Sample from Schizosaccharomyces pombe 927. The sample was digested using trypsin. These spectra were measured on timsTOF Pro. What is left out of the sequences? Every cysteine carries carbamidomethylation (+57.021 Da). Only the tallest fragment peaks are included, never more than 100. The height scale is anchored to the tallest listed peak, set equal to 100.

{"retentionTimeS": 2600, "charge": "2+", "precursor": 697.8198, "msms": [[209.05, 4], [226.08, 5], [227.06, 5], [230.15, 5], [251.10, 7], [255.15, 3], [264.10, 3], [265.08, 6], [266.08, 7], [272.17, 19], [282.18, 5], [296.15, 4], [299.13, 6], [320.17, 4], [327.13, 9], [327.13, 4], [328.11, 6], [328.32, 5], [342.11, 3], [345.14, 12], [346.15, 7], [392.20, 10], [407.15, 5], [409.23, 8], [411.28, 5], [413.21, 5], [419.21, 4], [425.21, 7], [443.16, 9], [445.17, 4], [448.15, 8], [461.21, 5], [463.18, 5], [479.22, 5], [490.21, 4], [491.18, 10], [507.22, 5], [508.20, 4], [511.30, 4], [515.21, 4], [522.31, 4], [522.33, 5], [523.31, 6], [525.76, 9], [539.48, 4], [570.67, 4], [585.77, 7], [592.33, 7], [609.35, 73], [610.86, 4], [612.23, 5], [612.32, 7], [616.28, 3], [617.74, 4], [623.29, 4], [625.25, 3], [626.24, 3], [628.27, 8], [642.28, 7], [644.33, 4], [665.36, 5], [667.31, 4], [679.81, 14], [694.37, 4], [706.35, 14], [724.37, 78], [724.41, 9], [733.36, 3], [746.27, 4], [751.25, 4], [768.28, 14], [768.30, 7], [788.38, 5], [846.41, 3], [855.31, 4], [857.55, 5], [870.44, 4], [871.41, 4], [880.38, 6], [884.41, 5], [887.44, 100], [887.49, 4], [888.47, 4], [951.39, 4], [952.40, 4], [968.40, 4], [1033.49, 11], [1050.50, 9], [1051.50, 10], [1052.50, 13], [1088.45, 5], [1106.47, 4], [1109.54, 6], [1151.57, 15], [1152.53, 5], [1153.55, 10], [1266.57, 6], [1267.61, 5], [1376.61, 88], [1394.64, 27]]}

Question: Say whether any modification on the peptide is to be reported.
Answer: No modifications to list.

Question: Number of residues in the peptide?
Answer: It has 11 residues.

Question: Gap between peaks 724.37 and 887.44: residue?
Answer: Observed 163.07, residue mass 163.06, matched to tyrosine (Y).

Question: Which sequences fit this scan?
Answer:
1) QDTYYDSLHPR | 0.99

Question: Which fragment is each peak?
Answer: 887.44 [y7] | 724.37 [y6] | 609.35 [y5] | 1394.64 [precursor] | 272.17 [y2] | 706.35 [y6-H2O] | 768.28 [b6-H2O] | 1052.50 [y8 2nd isotope] | 345.14 [b3] | 1051.50 [y8 isotope] | 491.18 [b4-NH3] | 392.20 [y3-NH3] | 525.76 [y8^2+] | 1050.50 [y8] | 409.23 [y3] | 592.33 [y5-NH3] | 1266.57 [y10] | 328.11 [b3-NH3] | 227.06 [b2-NH3] | 226.08 [b2-H2O] | 508.20 [b4] | 327.13 [b3-H2O] | 522.31 [y4] | 855.31 [b7-H2O] | 968.40 [b8-H2O]

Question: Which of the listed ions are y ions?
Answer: y2, y3, y4, y5, y6, y7, y8 and y10.

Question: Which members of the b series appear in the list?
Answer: b3 and b4.

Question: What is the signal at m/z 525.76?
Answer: m/z: 525.76 | Ion: y8^2+ | Description: the last 8 residues (YYDSLHPR), charge 2+

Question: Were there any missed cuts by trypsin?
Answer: Zero missed sites.